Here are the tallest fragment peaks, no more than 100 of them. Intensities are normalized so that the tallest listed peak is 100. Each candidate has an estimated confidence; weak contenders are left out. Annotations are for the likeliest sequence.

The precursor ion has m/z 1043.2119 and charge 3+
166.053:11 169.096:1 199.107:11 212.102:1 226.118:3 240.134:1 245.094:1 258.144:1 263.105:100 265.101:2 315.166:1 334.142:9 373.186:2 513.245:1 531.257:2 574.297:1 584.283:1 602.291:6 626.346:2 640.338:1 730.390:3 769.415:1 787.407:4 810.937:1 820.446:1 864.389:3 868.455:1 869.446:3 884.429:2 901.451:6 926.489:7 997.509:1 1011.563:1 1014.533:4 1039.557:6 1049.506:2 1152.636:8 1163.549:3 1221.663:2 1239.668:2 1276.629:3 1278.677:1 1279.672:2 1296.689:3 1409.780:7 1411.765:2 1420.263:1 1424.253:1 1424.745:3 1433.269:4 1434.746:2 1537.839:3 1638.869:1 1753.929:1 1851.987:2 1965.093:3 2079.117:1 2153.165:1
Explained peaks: 166.053 [y(1)] | 263.105 [y(2)] | 334.142 [y(3)] | 864.389 [y(8)] | 1049.506 [y(10)] | 1163.549 [y(11)] | 1276.629 [y(12)] | 258.144 [b(3)] | 869.446 [b(8)] | 1039.557 [b(10)] | 1152.636 [b(11)] | 1239.668 [b(12)] | 1296.689 [b(13)] | 1409.780 [b(14)] | 1537.839 [b(15)] | 769.415 [b(15)^2+] | 1638.869 [b(16)] | 1851.987 [b(18)] | 1965.093 [b(19)] | 2079.117 [b(20)] | 1433.269 [b(28)^2+] | 199.107 [y(2)-CH4SO] | 245.094 [y(2)-H2O] | 240.134 [b(3)-H2O] | 1221.663 [b(12)-H2O] | 1278.677 [b(13)-H2O] | 810.937 [b(16)-H2O^2+] | 868.455 [b(17)-NH3^2+] | 1424.253 [b(28)-H2O^2+] | 1424.745 [b(28)-NH3^2+] | 1011.563 [a(10)] | 169.096 [int AP] | 226.118 [int PQ] | 315.166 [int TNV] | 373.186 [int PQF] | 531.257 [int PQFSA] | 602.291 [int PQFSAA] | 1279.672 [b(13)-H2O 13C]
Sequence: GSLFLVDHGILSGIQTNVINGKPQFSAAPM(+15.99), probability 0.99
Modified residues: oxidation on M30 | Calculated mass: 3126.6172 Da | Mass error: -1.1 ppm | Intensity explained: 83% | From protein: Polyunsaturated fatty acid lipoxygenase ALOX15B (ALOX15B, O15296) | Precursor neutral mass: 3126.614 Da

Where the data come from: The analysed material came from Homo sapiens. Fragmentation type: HCD.